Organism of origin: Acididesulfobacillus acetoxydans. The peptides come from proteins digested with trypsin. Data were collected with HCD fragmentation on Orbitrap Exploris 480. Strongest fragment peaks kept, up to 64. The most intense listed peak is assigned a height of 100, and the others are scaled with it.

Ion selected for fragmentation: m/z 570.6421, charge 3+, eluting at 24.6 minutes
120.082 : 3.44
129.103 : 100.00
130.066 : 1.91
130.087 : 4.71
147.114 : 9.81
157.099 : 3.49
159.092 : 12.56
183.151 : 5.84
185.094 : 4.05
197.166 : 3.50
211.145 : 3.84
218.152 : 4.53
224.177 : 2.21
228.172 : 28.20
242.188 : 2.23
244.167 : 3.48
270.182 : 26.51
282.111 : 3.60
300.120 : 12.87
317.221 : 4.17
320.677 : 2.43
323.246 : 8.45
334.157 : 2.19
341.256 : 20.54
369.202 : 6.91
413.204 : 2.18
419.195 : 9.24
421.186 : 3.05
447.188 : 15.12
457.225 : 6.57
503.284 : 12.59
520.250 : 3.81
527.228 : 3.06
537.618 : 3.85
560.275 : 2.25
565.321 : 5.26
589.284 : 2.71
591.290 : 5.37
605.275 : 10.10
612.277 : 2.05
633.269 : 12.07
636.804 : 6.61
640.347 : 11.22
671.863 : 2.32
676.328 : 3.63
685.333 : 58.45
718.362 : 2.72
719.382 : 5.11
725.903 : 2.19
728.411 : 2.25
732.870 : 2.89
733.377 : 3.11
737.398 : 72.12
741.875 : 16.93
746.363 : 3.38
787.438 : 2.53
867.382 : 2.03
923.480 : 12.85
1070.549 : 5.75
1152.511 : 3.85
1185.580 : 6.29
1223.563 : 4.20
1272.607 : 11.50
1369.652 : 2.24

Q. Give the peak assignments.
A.
imm. F 120.082
y1-H2O+ 129.103
y1-NH3+ 130.087
y1+ 147.114
PS-CO internal 157.099
imm. W 159.092
PS internal 185.094
b2-NH3+ 211.145
y2+ 218.152
b2+ 228.172
KL internal 242.188
PSD-H2O internal 282.111
PSD internal 300.120
y3+ 317.221
y6++ 320.677
b3-H2O+ 323.246
FW internal 334.157
b3+ 341.256
y7++ 369.202
LPSD internal 413.204
PHGE internal 421.186
PSDF internal 447.188
y12+++ 457.225
y5+ 503.284
PHGEV internal 520.250
y14+++ 537.618
PHGEVA internal 591.290
PSDFW internal 633.269
y11++ 636.804
y6+ 640.347
y12-H2O++ 676.328
y12++ 685.333
y7-H2O+ 719.382
y13-H2O++ 732.870
y13-H2O++ isotope 733.377
y7+ 737.398
y13++ 741.875
b7+ 787.438
y8+ 923.480
y10+ 1185.580
y11+ 1272.607
y12+ 1369.652

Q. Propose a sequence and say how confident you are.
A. VKLPSDFWPHGEVAK - 99%